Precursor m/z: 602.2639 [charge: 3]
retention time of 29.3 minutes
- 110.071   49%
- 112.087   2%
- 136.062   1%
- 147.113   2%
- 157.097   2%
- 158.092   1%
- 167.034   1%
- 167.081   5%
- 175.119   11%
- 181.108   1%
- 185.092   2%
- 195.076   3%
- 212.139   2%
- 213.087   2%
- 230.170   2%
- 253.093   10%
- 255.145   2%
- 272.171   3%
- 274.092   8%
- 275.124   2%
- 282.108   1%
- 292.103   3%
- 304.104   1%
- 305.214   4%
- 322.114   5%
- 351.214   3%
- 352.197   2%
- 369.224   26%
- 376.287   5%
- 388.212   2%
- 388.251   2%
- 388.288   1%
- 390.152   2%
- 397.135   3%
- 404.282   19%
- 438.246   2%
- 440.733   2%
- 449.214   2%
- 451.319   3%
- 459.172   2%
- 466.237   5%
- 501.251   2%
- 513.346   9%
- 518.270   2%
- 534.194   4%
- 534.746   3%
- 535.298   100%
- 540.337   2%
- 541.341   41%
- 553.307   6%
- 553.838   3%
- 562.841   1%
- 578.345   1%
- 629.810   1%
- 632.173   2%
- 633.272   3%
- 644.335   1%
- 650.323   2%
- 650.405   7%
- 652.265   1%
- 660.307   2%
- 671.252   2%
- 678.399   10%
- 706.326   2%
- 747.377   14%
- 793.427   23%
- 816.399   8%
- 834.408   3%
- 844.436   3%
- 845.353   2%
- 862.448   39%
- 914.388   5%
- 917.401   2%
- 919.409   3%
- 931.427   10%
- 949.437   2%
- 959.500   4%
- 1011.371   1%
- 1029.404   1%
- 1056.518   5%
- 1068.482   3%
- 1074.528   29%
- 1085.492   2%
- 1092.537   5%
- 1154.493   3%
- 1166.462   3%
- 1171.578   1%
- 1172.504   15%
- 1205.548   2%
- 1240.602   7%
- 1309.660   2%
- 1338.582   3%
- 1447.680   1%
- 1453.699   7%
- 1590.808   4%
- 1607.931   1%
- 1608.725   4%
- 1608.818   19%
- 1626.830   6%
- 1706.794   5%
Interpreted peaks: 175.119 -> y1, 272.171 -> y2, 369.224 -> y3, 633.272 -> y5, 845.353 -> y7, 404.282 -> b1, 541.341 -> b2, 678.399 -> b3, 793.427 -> b4, 1172.504 -> b7, 158.092 -> y1-NH3, 255.145 -> y2-NH3, 351.214 -> y3-H2O, 352.197 -> y3-NH3, 438.246 -> y4-H3PO4, 535.298 -> y5-H3PO4, 650.323 -> y6-H3PO4, 747.377 -> y7-H3PO4, 1029.404 -> y9-H3PO4, 1166.462 -> y10-H3PO4, 652.265 -> y11-H3PO4 2+, 388.212 -> b4-H2O 2+, 862.448 -> b5-H3PO4, 959.500 -> b6-H3PO4, 1074.528 -> b7-H3PO4, 1154.493 -> b7-H2O, 1171.578 -> b8-H3PO4, 1338.582 -> b9-H3PO4, 376.287 -> a1, 513.346 -> a2, 650.405 -> a3, 185.092 -> internal PD-CO, 213.087 -> internal PD, 253.093 -> internal HD, 275.124 -> internal HH, 390.152 -> internal HHD, 110.071 -> H immonium, 112.087 -> R-NH3 immonium, 305.214 -> intact tag
Call: [TMTpro]-VHHDS[Phospho]PDPS[Phospho]PPR, almost certain, 99%
Chemical formula: C65[13C]7H112N20[15N]2O28P2
Monoisotopic mass: 1803.7667 Da
Bond coverage: 9 of 11
Observed mass: 1803.770 Da

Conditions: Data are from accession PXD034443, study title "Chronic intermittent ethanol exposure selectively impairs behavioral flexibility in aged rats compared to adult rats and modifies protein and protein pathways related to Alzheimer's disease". The sample analysed here came from Rattus norvegicus. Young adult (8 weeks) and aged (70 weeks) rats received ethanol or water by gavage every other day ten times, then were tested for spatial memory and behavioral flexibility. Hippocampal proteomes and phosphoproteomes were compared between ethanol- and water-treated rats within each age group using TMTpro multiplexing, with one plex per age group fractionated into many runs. Experimental condition: material: hippocampus; time: young adult (8 weeks old at start); extract: phosphopeptide enrichment; tmt mix: ethanol gavage and water gavage rats; fraction: 3. Digestion of the proteins employed trypsin. These spectra were measured on Q Exactive HF.